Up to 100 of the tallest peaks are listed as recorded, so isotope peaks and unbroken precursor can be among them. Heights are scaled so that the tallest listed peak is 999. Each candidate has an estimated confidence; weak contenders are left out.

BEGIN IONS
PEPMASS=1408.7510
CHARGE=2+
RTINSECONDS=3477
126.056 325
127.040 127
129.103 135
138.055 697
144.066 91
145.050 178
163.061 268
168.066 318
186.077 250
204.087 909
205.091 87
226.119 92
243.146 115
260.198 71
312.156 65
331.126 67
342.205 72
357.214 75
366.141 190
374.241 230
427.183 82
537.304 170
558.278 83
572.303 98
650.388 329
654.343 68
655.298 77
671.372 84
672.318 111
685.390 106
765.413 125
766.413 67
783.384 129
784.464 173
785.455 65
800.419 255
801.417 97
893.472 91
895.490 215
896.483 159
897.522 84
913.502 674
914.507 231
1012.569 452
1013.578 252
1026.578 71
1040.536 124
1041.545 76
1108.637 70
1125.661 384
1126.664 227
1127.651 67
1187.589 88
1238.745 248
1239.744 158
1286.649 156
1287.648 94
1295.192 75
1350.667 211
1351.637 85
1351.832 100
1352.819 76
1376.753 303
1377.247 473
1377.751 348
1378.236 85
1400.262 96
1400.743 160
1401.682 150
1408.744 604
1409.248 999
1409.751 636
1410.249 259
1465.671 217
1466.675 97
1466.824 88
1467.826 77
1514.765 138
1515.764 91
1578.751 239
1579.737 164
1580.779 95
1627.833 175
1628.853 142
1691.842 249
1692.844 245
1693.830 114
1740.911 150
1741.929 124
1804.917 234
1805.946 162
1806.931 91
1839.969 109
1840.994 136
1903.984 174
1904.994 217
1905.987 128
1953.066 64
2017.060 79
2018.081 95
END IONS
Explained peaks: 260.20 [y2], 374.24 [y3], 537.30 [y4], 650.39 [y5], 765.41 [y6], 893.47 [y7], 1040.54 [y8], 1187.59 [y9], 1465.67 [y11], 1578.75 [y12], 1691.84 [y13], 1804.92 [y14], 1903.98 [y15], 2017.06 [y16], 342.21 [b3], 558.28 [b5], 672.32 [b6], 800.42 [b7], 913.50 [b8], 1012.57 [b9], 1125.66 [b10], 1238.75 [b11], 1351.83 [b12], 1466.82 [b13], 129.10 [y1-H2O], 357.21 [y3-NH3], 1286.65 [y10-CH4SO], 1627.83 [y13-CH4SO], 1953.07 [y16-CH4SO], 655.30 [b6-NH3], 783.38 [b7-NH3], 895.49 [b8-H2O], 1108.64 [b10-NH3], 1376.75 [prec-CH4SO²⁺], 1408.74 [prec²⁺], 243.15 [int. NK], 331.13 [int. SEN], 766.41 [y6 13C], 801.42 [b7 13C], 914.51 [b8 13C], 1013.58 [b9 13C], 1041.55 [y8 13C], 1126.66 [b10 13C], 1239.74 [b11 13C], 1287.65 [y10-CH4SO 13C], 1377.25 [prec-CH4SO²⁺ 13C], 1377.75 [prec-CH4SO²⁺ 13C2], 1409.25 [prec²⁺ 13C], 1409.75 [prec²⁺ 13C2], 1410.25 [prec²⁺ 13C3], 1466.68 [y11 13C], 1467.83 [b13 13C], 1692.84 [y13 13C], 1904.99 [y15 13C], 1905.99 [y15 13C2]
Putative peptide: LDISENKIVILLDYM[+15.9949]FQDLYNLK (99%)
Modifications: oxidation on M15
Molecular formula: C130H206N28O39S
Calculated monoisotopic mass: 2815.4718 Da
Precursor mass error: +5.6 ppm
Intensity explained: 62%
Cleavages seen: 18 of 22
Source protein: Leucine-rich repeat and immunoglobulin-like domain-containing nogo receptor-interacting protein 1 (LINGO1, Q96FE5)

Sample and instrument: Sample species: Homo sapiens. Digestion enzyme: trypsin. Fragmentation = HCD.